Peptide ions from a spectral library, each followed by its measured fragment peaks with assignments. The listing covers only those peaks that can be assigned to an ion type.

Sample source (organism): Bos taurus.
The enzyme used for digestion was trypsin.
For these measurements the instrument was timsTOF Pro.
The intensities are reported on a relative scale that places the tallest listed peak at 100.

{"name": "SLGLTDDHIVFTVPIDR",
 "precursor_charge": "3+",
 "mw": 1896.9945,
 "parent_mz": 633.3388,
 "x": [250.647,258.146,343.235,371.230,424.238,472.280,500.282,526.275,599.349,599.808,604.325,627.337,627.669,641.326,650.332,656.354,690.861,699.867,713.870,764.393,820.933,839.391,840.434,847.466,849.445,946.535,952.471,1051.540,1198.610],
 "rel_int": [1.7,4.7,4.6,4.7,2.0,1.6,42.4,5.5,7.7,2.8,2.8,8.1,11.2,10.4,6.7,2.6,6.8,3.9,5.8,27.6,8.6,1.6,4.6,12.9,100.0,6.3,2.8,3.7,1.7],
 "ion": ["y4^2","b3","a4","b4","y7^2","b5","y4","b10^2","y5","b11^2","y16^3","p-18^3","p-17^3","b12-18^2","b12^2","y11^2","b13-18^2","b13^2","y12^2","y13^2","y14^2","b8","y15-18^2","y7","y15^2","y8","b9","b10","b11"]}
How sure: firm

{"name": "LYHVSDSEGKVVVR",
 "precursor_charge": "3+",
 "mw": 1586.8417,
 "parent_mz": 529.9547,
 "x": [329.222,373.257,414.215,437.261,437.907,466.212,472.326,492.262,492.595,538.294,587.824,600.412,647.847,656.354,657.443,737.887],
 "rel_int": [9.0,15.7,24.5,19.1,100.0,6.2,33.4,21.5,24.4,25.9,55.3,6.7,7.6,56.0,9.0,9.9],
 "ion": ["y6^2","y3","b3","y8^2","y12^3","b8^2","y4","y13^3","y13^3 iso1","y10^2","y11^2","y5","y12-17^2","y12^2","y6","y13^2"]}
How sure: firm

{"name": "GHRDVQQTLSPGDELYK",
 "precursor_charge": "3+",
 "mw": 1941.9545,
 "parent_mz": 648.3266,
 "x": [347.177,411.206,452.724,454.723,461.728,466.220,509.265,518.271,552.305,552.781,561.786,565.287,610.314,625.815,642.321,642.654,693.341,724.347,821.403,898.931,908.434,922.447,1021.518,1035.532,1122.567],
 "rel_int": [8.8,51.4,31.6,18.1,71.3,3.1,40.8,63.0,3.5,24.7,86.6,7.3,3.2,3.2,40.0,51.9,20.2,7.9,100.0,3.2,78.9,9.6,20.7,7.5,15.2],
 "ion": ["b6^2","b7^2","b8-18^2","y8^2","b8^2","b4","b9-18^2","b9^2","y4","b10-18^2","b10^2","b5","b11^2","y11^2","p-18^3","p-17^3","b6","y6","b7","b16^2","y8","b8","y9","b9","b10"]}
How sure: firm